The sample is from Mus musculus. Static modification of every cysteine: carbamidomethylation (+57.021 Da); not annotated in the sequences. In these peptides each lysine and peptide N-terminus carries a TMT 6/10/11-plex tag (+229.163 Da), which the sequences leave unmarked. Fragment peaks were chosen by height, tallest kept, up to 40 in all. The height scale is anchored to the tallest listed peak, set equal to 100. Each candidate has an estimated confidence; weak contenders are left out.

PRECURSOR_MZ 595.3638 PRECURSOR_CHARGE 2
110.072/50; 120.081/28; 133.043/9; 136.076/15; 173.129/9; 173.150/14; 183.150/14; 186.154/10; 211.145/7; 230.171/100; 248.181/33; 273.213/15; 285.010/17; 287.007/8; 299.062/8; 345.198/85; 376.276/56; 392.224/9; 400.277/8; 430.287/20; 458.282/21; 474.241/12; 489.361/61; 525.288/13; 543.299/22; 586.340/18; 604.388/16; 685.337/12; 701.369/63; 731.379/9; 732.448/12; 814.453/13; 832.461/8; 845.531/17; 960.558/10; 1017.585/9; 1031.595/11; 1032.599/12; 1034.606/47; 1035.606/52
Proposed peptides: {"N[Deamidated]IGAN[Deamidated]IK": "99%"}
PTMs: deamidation on N1 and deamidation on N5 | Chemical formula: C47[13C]8H94N10[15N]2O16 | Error: +0.9 ppm | Explained intensity: 51% | Observed mass: 1188.713 Da
Peaks accounted for:
110.072/50 [?]; 120.081/28 [?]; 133.043/9 [?]; 136.076/15 [?]; 173.129/9 [?]; 173.150/14 [?]; 183.150/14 [?]; 186.154/10 [?]; 211.145/7 [?]; 230.171/100 [cleaved tag]; 248.181/33 [?]; 273.213/15 [?]; 285.010/17 [?]; 287.007/8 [?]; 299.062/8 [?]; 345.198/85 [b1]; 376.276/56 [y1]; 392.224/9 [?]; 400.277/8 [?]; 430.287/20 [a2]; 458.282/21 [b2]; 474.241/12 [?]; 489.361/61 [y2]; 525.288/13 [?]; 543.299/22 [?]; 586.340/18 [b4]; 604.388/16 [y3]; 685.337/12 [?]; 701.369/63 [b5]; 731.379/9 [?]; 732.448/12 [y5]; 814.453/13 [b6]; 832.461/8 [?]; 845.531/17 [y6]; 960.558/10 [?]; 1017.585/9 [?]; 1031.595/11 [?]; 1032.599/12 [?]; 1034.606/47 [?]; 1035.606/52 [?]